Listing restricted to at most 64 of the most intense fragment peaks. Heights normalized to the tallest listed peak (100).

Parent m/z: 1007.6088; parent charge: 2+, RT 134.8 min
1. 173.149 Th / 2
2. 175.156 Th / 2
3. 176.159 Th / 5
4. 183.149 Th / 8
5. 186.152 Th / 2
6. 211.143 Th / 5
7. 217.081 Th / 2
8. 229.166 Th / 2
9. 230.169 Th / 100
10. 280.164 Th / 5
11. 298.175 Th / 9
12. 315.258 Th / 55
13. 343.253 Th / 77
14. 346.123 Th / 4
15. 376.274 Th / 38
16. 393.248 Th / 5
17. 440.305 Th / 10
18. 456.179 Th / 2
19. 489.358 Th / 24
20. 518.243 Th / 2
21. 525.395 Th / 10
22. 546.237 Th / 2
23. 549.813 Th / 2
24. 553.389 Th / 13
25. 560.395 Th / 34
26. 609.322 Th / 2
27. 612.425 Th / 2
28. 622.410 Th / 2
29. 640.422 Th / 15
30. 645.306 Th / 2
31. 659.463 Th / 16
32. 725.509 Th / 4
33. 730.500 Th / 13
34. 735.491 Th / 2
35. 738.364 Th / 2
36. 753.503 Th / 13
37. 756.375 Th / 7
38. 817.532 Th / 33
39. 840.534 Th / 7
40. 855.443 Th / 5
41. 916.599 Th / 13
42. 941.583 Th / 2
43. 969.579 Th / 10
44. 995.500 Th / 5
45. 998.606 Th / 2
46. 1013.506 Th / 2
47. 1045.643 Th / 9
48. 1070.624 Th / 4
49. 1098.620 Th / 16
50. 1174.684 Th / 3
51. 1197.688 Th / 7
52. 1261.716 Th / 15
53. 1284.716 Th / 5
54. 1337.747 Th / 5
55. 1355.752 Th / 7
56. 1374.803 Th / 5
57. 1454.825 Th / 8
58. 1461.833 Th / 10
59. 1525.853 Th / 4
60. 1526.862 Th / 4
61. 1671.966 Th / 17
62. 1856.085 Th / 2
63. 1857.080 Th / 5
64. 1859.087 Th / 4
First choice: [TMT6plex]-LPISLSEEVSAVALK[TMT6plex]
Reliability: high, 99%
Intensity explained: 91%; Residues whose order the peaks leave open: none
Assigned peaks: 376.27 (y1), 489.36 (y2), 560.40 (y3), 659.46 (y4), 730.50 (y5), 817.53 (y6), 916.60 (y7), 1045.64 (y8), 1174.68 (y9), 1261.72 (y10), 1374.80 (y11), 1461.83 (y12), 1671.97 (y14), 343.25 (b1), 440.31 (b2), 553.39 (b3), 640.42 (b4), 753.50 (b5), 840.53 (b6), 969.58 (b7), 1098.62 (b8), 1197.69 (b9), 1284.72 (b10), 1355.75 (b11), 1454.83 (b12), 1525.85 (b13), 622.41 (b4-H2O), 735.49 (b5-H2O), 1337.75 (b11-H2O), 315.26 (a1), 525.40 (a3), 612.43 (a4), 725.51 (a5), 941.58 (a7), 1070.62 (a8), 998.61 (precursor-H2O++), 183.15 (int. PI-CO), 211.14 (int. PI), 217.08 (int. SE), 280.16 (int. PIS-H2O), 298.18 (int. PIS), 346.12 (int. SEE), 230.17 (whole tag), 1526.86 (b13 13C)

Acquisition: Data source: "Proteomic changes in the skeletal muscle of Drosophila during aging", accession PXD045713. The origin of the sample is Drosophila melanogaster. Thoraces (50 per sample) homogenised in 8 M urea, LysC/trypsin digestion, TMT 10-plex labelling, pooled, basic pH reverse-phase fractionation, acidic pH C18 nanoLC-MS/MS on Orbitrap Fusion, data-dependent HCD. Conditions of this sample: run type: fraction series; strain: w1118; material: thorax (skeletal muscle), male; mixed conditions: age 1 week and 8 weeks; fraction: 4. Cleavage enzyme: trypsin. The measurements used Orbitrap Fusion as the mass spectrometer and HCD for fragmentation.